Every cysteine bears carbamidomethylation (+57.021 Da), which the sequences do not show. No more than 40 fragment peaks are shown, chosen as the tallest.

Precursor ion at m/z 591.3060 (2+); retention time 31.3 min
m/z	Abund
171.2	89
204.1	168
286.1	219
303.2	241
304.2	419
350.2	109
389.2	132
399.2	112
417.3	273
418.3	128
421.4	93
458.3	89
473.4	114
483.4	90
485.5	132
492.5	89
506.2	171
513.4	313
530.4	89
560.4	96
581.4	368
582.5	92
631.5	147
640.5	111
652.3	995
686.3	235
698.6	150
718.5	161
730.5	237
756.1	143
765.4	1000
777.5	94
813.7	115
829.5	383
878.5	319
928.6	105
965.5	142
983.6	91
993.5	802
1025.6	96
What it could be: no reliable match
Measured neutral mass: 1180.597 Da

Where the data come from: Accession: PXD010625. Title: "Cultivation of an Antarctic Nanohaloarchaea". Conditions of this sample: run type: fraction series; organism: Candidatus Nanohaloarchaeum antarcticus with Halorubrum lacusprofundi (enrichment co-culture); material: cells (whole cell protein extract); extract: SDS-PAGE gel slice, in-gel trypsin digest; fraction: gel slice below 52 kDa. Digestion was done with trypsin. The mass spectrometer used for acquisition was Orbitrap Fusion Lumos. Expect fragment mass errors of up to 0.5 m/z.